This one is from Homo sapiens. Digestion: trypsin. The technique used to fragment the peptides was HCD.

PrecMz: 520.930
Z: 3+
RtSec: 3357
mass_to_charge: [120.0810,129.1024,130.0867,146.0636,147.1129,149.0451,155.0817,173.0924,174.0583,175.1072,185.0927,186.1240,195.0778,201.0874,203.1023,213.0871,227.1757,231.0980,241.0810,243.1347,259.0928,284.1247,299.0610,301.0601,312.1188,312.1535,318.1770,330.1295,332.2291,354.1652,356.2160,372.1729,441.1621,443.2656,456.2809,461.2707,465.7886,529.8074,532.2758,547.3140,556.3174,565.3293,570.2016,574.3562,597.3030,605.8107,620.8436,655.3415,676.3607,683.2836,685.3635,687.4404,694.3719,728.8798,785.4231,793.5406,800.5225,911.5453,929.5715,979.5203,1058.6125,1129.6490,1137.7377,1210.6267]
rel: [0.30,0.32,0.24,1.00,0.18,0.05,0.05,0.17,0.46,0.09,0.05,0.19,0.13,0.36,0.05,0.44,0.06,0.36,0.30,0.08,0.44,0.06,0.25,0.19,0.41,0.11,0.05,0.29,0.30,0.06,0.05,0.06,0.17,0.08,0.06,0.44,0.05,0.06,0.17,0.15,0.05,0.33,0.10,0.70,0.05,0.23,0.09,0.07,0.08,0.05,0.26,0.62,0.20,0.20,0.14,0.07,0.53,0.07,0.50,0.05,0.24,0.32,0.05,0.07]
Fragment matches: 146.0636 -> a1, 574.3562 -> y5, 687.4404 -> y6, 800.5225 -> y7, 929.5715 -> y8, 174.0583 -> b1, 259.0928 -> internal-EE, 461.2707 -> y4, 312.1188 -> internal-EEA-H2O, 231.0980 -> internal-EE-CO, 201.0874 -> internal-EA, 565.3293 -> y10++, 129.1024 -> y1-H2O, 1129.6490 -> y10, 332.2291 -> y3, 241.0810 -> internal-EE-H2O, 330.1295 -> internal-EEA, 685.3635 -> y12-H2O++, 130.0867 -> y1-NH3, 1058.6125 -> y9, 694.3719 -> y12++, 186.1240 -> internal-GK, 147.1129 -> y1, 173.0924 -> internal-EA-CO, 620.8436 -> y11-H2O++, 443.2656 -> y4-H2O, 243.1347 -> internal-EL, 911.5453 -> y8-H2O, 456.2809 -> y8-H2O++, 227.1757 -> internal-LL, 529.8074 -> y9++, 356.2160 -> internal-ELL, 556.3174 -> y10-H2O++
Rank 1: [Acetyl]-MEEAEELLLEGKK, probability 90%
Mods: acetylation on the N-terminus
Chemical formula: C67H113N15O25S
Theoretical neutral mass: 1559.7753 Da
Matched intensity: 73%
Cleavages seen: 10 of 12
Protein: Zinc finger protein 408 (ZNF408, Q9H9D4)
Location: 1-13
Taxon: Homo sapiens
Order not shown by the fragments: G11-K12